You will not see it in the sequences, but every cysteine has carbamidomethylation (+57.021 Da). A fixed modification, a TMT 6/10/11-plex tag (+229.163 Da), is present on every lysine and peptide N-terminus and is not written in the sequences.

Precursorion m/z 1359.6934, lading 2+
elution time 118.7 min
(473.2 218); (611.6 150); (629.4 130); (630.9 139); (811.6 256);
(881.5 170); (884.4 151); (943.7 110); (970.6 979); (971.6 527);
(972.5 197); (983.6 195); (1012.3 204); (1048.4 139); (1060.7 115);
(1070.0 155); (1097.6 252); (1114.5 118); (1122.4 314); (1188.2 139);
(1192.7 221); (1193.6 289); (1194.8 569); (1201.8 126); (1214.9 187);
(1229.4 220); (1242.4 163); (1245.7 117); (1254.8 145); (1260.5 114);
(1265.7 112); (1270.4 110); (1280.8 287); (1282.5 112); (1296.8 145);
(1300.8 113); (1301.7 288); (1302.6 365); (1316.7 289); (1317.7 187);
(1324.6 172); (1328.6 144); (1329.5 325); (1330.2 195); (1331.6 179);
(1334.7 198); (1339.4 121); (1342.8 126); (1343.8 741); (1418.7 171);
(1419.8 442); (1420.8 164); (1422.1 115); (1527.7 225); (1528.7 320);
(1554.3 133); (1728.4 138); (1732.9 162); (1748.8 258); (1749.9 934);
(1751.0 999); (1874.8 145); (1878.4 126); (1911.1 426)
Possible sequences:
1) ALSQPEDGSGEPEPLTAPLQPEAR | 90%
PTMs: only the fixed ones | Molecular formula: C114[13C]4H189N30[15N]O42 | Monoisotopic mass: 2717.3711 Da | Intensity explained: 21% | Bonds covered: 6 of 23 | Taxon: Mus musculus | Order taken from the database: A1-Q4, P5-D7, G8-S9, G10-E11, P12-E13, P14-T16, A17-R24
Labelled peaks:
473.2	a3+
629.4	b4+
881.5	y8+
970.6	b7+
971.6	b7+ 13C
1097.6	b9-NH3+
1114.5	b9+
1192.7	y11+
1282.5	b11-H2O+
1300.8	b11+
1418.7	y13+
1748.8	y17+

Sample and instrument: The sample was obtained from Mus musculus. Conditions of this sample: strain: NIH3T3; material: cell lysate; extract: biotinylated 20(S)-hydroxycholesterol probe pulldown; method: TMT6plex labelling, real-time search. Digest: trypsin. The method of fragmentation was CID. Fragment tolerance: 0.5 m/z.